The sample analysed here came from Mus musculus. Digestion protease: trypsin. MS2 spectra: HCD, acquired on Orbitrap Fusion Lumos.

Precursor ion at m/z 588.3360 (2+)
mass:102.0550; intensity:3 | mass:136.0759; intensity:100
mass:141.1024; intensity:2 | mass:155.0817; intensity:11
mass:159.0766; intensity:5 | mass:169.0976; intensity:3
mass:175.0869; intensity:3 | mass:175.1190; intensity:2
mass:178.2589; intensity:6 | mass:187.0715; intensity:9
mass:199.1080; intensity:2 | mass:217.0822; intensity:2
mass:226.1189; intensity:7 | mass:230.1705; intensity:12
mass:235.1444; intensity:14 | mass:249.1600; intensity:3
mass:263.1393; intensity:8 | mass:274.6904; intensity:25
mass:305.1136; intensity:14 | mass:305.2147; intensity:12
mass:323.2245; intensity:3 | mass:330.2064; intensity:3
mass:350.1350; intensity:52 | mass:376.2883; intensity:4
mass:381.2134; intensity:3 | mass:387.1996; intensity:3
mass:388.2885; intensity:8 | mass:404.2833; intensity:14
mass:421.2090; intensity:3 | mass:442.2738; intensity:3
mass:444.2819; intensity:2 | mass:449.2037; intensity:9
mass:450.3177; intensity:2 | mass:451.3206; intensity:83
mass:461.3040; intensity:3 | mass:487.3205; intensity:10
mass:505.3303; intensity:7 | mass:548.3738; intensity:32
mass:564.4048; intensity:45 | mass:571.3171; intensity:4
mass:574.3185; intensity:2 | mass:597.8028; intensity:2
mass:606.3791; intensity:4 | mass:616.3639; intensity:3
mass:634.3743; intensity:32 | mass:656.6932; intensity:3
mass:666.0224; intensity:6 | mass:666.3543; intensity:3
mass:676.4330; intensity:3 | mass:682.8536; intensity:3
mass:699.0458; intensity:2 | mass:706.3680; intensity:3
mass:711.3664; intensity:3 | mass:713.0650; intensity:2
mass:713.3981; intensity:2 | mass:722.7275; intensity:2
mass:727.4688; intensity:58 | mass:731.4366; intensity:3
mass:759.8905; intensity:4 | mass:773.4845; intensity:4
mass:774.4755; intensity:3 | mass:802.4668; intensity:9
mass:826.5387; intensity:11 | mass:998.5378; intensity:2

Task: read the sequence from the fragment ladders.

From precursor m/z 588.3360 and charge 2+, the neutral mass comes to 1174.657 Da.

y ions, from the C-terminus, starting at water plus a proton (19.018):
y1 451.3206: +432.3028 = K(+304.21)
y2 564.4048: +113.0842 = L/I
y3 727.4688: +163.0640 = Y
y4 826.5387: +99.0699 = V
Interval from the last y ion to the full peptide (MH+): 349.13 = a gap consistent with W + Y

From the N-terminus, the b series, with one proton (1.007) as its origin:
b? 187.0715: +186.0642 = a gap consistent with W, or A + D, or E + G
b? 350.1350: +163.0635 = Y
b? 449.2037: +99.0687 = V
Last b ion to MH+ minus water: 708.45 = unidentified residues

Reading, N- to C-terminus: <gap 186.0642>YVYLK[TMTpro] (unresolved stretches are given as masses). L = Leu or Ile.

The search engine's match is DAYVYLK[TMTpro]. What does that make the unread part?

186.0642: DA, 186.064 by calculation
The whole peptide comes to 1174.656 Da, against 1174.657 measured.

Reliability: highly likely, 95%
Annotation:
m/z 136.0759: imm Y
m/z 159.0766: a2
m/z 187.0715: b2
m/z 235.1444: internal YV-CO
m/z 263.1393: internal YV
m/z 305.2147: intact tag
m/z 350.1350: b3
m/z 421.2090: a4
m/z 449.2037: b4
m/z 451.3206: y1
m/z 564.4048: y2
m/z 727.4688: y3
m/z 826.5387: y4